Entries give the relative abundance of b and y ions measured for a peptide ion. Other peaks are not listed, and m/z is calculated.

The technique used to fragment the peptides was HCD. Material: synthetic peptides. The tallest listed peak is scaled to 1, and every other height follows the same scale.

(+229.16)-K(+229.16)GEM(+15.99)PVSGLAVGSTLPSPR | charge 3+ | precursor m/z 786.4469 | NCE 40
175.119 0.11 "y1"
272.172 0.19 "y2"
294.218 0.05 "b1 2+"
322.728 0.07 "b2 2+"
359.204 0.06 "y3"
387.250 1.00 "b3 2+"
456.257 0.37 "y4"
457.259 0.07 "y9 2+"
460.767 0.33 "b4 2+"
509.294 0.08 "b5 2+"
558.828 0.13 "b6 2+"
569.341 0.15 "y5"
587.428 0.11 "b1"
602.344 0.09 "b7 2+"
630.855 0.20 "b8 2+"
644.450 0.06 "b2"
670.388 0.11 "y6"
687.397 0.15 "b9 2+"
722.915 0.13 "b10 2+"
757.420 0.15 "y7"
773.492 0.30 "b3"
814.442 0.66 "y8"
913.510 0.44 "y9"
920.528 0.06 "b4"
984.547 0.48 "y10"
1097.631 0.11 "y11"
1154.653 0.31 "y12"
1241.685 0.56 "y13"
1340.753 0.09 "y14"
1437.806 0.24 "y15"

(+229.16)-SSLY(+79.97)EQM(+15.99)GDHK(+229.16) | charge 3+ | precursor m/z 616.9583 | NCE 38
257.171 0.94 "y2 2+"
314.684 0.21 "y3 2+"
317.202 0.17 "b1"
343.195 0.48 "y4 2+"
376.276 1.00 "y1"
404.234 0.21 "b2"
416.713 0.23 "y5 2+"
480.742 0.03 "y6 2+"
513.335 0.89 "y2"
517.318 0.88 "b3"
545.263 0.02 "y7 2+"
628.362 0.15 "y3"
685.383 0.54 "y4"
737.300 0.03 "b10 2+"
760.348 0.51 "b4"
832.418 0.04 "y5"
889.391 0.47 "b5"
1017.449 0.26 "b6"
1164.485 0.02 "b7"
1221.506 0.02 "b8"
1336.533 0.02 "b9"

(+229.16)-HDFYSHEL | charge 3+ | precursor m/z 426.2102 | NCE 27
132.102 0.23 "y1"
184.118 0.46 "b1 2+"
241.632 0.75 "b2 2+"
315.166 0.28 "b3 2+"
367.229 0.68 "b1"
396.698 0.06 "b4 2+"
398.203 0.28 "y3"
440.214 0.12 "b5 2+"
482.256 1.00 "b2"
485.235 0.46 "y4"
508.743 0.32 "b6 2+"
573.264 0.10 "b7 2+"
629.324 0.37 "b3"
648.299 0.58 "y5"
792.388 0.14 "b4"
795.367 0.12 "y6"
879.420 0.44 "b5"
910.394 0.04 "y7"

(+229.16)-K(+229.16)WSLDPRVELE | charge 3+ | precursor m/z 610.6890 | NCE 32
294.218 0.02 "b1 2+"
387.257 0.01 "b2 2+"
430.773 0.02 "b3 2+"
487.315 0.02 "b4 2+"
544.829 1.00 "b5 2+"
742.409 0.30 "y6"

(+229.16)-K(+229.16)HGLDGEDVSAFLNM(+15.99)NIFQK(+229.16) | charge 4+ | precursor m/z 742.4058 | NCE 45
362.747 0.04 "b2 2+"
376.276 0.30 "y1"
391.258 0.06 "b3 2+"
437.575 0.05 "b8 3+"
447.800 0.05 "b4 2+"
499.608 0.01 "b10 3+"
504.334 0.19 "y2"
505.313 0.42 "b5 2+"
533.824 0.06 "b6 2+"
587.428 0.08 "b1"
598.345 0.14 "b7 2+"
651.403 0.38 "y3"
655.859 1.00 "b8 2+"
705.393 0.20 "b9 2+"
748.909 0.23 "b10 2+"
764.487 0.05 "y4"
784.428 0.19 "b11 2+"
857.962 0.06 "b12 2+"
878.530 0.04 "y5"
1009.620 0.03 "b5"
1310.710 0.02 "b8"

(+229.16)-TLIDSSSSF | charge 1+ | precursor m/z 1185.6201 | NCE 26
331.218 0.12 "b1"
444.302 0.27 "b2"
557.386 0.40 "b3"
672.413 1.00 "b4"
742.325 0.01 "y7"
759.445 0.29 "b5"
846.477 0.32 "b6"
855.409 0.02 "y8"
933.509 0.33 "b7"
1020.541 0.34 "b8"